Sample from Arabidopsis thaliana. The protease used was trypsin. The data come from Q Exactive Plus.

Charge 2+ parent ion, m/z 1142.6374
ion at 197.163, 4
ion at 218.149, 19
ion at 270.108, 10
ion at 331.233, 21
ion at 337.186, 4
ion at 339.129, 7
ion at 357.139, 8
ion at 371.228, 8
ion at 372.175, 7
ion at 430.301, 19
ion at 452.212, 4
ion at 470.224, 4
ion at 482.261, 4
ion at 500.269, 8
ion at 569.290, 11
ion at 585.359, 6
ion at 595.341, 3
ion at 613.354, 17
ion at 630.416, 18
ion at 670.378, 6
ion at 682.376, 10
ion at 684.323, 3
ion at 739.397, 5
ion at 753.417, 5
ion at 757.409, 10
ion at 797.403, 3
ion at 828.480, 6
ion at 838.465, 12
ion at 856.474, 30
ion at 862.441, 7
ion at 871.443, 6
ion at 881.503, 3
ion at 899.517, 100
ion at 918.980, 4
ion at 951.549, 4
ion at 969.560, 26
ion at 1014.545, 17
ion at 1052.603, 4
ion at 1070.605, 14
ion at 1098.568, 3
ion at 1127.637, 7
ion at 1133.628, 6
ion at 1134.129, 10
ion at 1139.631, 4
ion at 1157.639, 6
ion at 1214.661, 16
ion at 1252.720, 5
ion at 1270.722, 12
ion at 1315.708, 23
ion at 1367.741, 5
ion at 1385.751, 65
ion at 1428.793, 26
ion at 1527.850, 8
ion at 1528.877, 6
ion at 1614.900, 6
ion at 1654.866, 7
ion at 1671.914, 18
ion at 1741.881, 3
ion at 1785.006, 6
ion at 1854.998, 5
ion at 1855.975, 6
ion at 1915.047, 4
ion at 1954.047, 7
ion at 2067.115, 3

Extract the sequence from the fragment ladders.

The precursor is at m/z 1142.6374, its charge is 2+, and its neutral mass is 2283.260 Da.

Series: y; read from: C-terminus; start: water plus a proton (19.018):
y2 218.149: +199.131 = possibly A + K
y3 331.233: +113.084 = L/I
y4 430.301: +99.068 = V
y6 630.416: +200.115 = possibly L/I + S, or T + V
y? 899.517: +269.101 = a stretch that the mass alone does not identify
y? 1014.545: +115.028 = D
y? 1127.637: +113.092 = L/I
y? 1214.661: +87.024 = S
y? 1315.708: +101.047 = T
y? 1428.793: +113.085 = L/I
y? 1527.850: +99.057 = V
y? 1614.900: +87.050 = S
y? 1671.914: +57.014 = G
y? 1785.006: +113.092 = L/I
Subtracting the last y ion from MH+: 499.26 = a stretch that the mass alone does not identify

Starting from a proton (1.007), the b series reads from the N-terminus:
b? 371.228: +370.221 = a stretch that the mass alone does not identify
b? 500.269: +129.041 = E
b? 613.354: +113.085 = L/I
b? 670.378: +57.024 = G
b? 757.409: +87.031 = S
b? 856.474: +99.065 = V
b? 969.560: +113.086 = L/I
b? 1070.605: +101.045 = T
b? 1157.639: +87.034 = S
b? 1270.722: +113.083 = L/I
b? 1385.751: +115.029 = D
b? 1741.881: +356.130 = a stretch that the mass alone does not identify
b? 1954.047: +212.166 = possibly L/I + V
b? 2067.115: +113.068 = L/I
From the last b ion to the whole peptide (MH+ - H2O): 199.14 = possibly A + K

Across the two ladders, b 1741.881 to the complement of y 630.416: 87.02 = S
Across the two ladders, b 1741.881 to the complement of y 430.301: 113.09 = L/I

Result: (370.221 Da)ELGSVLTSLD(269.101 Da)SLVL(199.131 Da), incomplete where a mass is shown. Read L as L or I.

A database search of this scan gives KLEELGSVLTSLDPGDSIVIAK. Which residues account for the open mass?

KLE weighs 370.222, for the gap of 370.221.
PGD weighs 269.101, for the gap of 269.101.
AK weighs 199.132, for the gap of 199.131.
Calculated mass 2283.257 Da; observed 2283.260 Da.

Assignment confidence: 0.99
Explained peaks:
mz,ion
899.517,y9
1385.751,b13
856.474,b8
1428.793,y14
969.560,b9
1315.708,y13
331.233,y3
218.149,y2
430.301,y4
1671.914,y17
630.416,y6
613.354,b5
1014.545,y10
1214.661,y12
1070.605,b10
1270.722,b12
838.465,b8-H2O
569.290,internal PGDSIV
1134.129,precursor-NH3++
270.108,internal DPG
757.409,b7
371.228,b3
357.139,internal PGDS
500.269,b4
1527.850,y15
1954.047,b19
372.175,internal LEE
1127.637,y11
862.441,b17-H2O++
1614.900,y16
670.378,b6
1157.639,b11
871.443,b17++
1785.006,y18
585.359,a5
828.480,a8
1133.628,precursor-H2O++
1367.741,b13-H2O
1252.720,b12-H2O
739.397,b7-H2O
1052.603,b10-H2O
470.224,internal PGDSI
482.261,b4-H2O
918.980,b18-H2O++
951.549,b9-H2O
1139.631,b11-H2O
2067.115,b20
595.341,b5-H2O
1741.881,b17
881.503,y9-H2O